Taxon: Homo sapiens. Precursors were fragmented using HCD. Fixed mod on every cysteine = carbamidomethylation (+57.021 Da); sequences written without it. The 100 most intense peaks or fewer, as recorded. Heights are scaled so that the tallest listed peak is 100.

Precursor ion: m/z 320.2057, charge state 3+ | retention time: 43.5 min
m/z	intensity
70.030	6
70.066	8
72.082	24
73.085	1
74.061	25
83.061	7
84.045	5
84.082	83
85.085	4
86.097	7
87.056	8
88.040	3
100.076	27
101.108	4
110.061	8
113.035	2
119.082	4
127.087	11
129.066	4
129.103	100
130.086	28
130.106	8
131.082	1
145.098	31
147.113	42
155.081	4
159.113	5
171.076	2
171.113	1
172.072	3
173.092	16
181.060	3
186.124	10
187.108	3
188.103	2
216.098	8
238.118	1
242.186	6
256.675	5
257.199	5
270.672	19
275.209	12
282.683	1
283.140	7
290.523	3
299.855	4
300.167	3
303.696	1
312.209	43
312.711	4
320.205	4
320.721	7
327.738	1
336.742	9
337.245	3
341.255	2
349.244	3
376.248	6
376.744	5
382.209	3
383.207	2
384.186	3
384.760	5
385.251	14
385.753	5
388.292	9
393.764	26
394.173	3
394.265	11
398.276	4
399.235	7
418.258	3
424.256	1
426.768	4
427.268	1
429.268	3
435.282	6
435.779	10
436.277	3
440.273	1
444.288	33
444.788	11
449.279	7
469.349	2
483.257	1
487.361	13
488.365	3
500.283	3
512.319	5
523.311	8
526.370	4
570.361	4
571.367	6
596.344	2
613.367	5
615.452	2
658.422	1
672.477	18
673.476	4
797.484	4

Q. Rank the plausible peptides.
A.
1) ATNGKVLKK, strong

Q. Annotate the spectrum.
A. y1-H2O (129.103) | immonium K-NH3 (84.082) | y1 (147.113) | y8^2+ (444.288) | a2 (145.098) | y1-NH3 (130.086) | y7^2+ (393.764) | y1^2+ (74.061) | immonium V (72.082) | y6 (672.477) | b2 (173.092) | y7-NH3^2+ (385.251) | y4 (487.361) | y2 (275.209) | y7^2+ iso1 (394.265) | y8^2+ iso1 (444.788) | y8-NH3^2+ (435.779) | y3 (388.292) | y6^2+ (336.742) | y1-H2O iso1 (130.106) | immonium N (87.056) | immonium L/I (86.097) | internal NGKV (399.235) | y8-H2O^2+ (435.282) | y2-H2O (257.199) | y7-NH3^2+ iso1 (385.753) | immonium K-NH3 iso1 (85.085) | internal GKVL (398.276) | immonium K (101.108) | b2-H2O (155.081) | p^3+ (320.205) | y6 iso1 (673.476) | internal NGK (300.167) | y4 iso1 (488.365) | y6^2+ iso1 (337.245) | y8-NH3^2+ iso1 (436.277) | y5 (615.452) | y4-H2O (469.349) | internal KVL (341.255) | immonium V iso1 (73.085)

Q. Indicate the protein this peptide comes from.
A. Interleukin-1 alpha (IL1A, P01583), residues 75 to 83.

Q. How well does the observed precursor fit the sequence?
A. Error -1.9 ppm vs. calculated m/z 320.2063.

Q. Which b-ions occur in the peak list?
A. b2.

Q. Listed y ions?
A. y1, y2, y3, y4, y5, y6, y7 and y8.